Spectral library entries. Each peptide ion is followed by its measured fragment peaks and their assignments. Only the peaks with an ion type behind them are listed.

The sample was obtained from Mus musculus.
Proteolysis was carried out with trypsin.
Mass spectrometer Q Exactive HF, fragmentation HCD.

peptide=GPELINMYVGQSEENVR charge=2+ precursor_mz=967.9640
127.087;17 [a2]
136.076;25 [imm. Y]
155.081;29 [b2]
175.119;100 [y1]
284.124;60 [b3]
369.211;24 [a4]
397.209;32 [b4]
607.304;18 [b6-17]
733.352;20 [y6]
918.425;80 [b8]
1017.491;46 [b9]
1180.562;62 [y10]
1311.605;35 [y11]
1425.641;86 [y12]
1538.729;34 [y13]
Assignment confidence: near certain, 99%